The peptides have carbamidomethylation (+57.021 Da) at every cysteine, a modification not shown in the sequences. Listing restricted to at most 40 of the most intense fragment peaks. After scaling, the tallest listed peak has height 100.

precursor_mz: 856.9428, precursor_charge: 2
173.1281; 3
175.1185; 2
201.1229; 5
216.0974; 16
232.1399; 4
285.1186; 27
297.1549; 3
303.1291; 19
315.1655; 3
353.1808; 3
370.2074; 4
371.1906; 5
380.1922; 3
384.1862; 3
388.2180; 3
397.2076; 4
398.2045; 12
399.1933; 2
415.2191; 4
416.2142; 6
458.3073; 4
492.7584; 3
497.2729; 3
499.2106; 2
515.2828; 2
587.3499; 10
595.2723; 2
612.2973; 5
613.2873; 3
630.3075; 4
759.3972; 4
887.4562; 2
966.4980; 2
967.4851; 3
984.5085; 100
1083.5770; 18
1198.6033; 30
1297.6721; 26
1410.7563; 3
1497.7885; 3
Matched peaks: 984.5085: y9, 1198.6033: y11, 285.1186: b3-H2O, 1297.6721: y12, 303.1291: b3, 1083.5770: y10, 216.0974: b2, 398.2045: b4-H2O, 587.3499: y5, 416.2142: b4, 612.2973: b6-H2O, 201.1229: internal SI, 759.3972: y7, 232.1399: y2, 630.3075: b6, 415.2191: internal SIVD, 458.3073: y4, 315.1655: internal NSI, 388.2180: a4, 1497.7885: y14, 967.4851: y9-NH3, 173.1281: internal SI-CO, 1410.7563: y13, 497.2729: b5-H2O, 492.7584: y9(2+), 613.2873: b6-NH3, 297.1549: internal NSI-H2O, 515.2828: b5, 966.4980: y9-H2O, 887.4562: y8, 175.1185: y1
Leading candidate: TNSIVDVPQGDELLGR 99%
Modifications: none
Intensity explained: 92%
Bonds covered: 12 of 15
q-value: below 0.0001
From protein: ATP synthase subunit alpha (atpA, Q5LNN9)
Species: Ruegeria pomeroyi

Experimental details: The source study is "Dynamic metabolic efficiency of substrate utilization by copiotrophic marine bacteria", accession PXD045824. Species in the dataset: Alteromonas macleodii and Ruegeria pomeroyi DSS-3. Sample details: strain: DSS-3; material: cells; medium: acetate. Proteins were digested with trypsin. These spectra were measured on Orbitrap Fusion.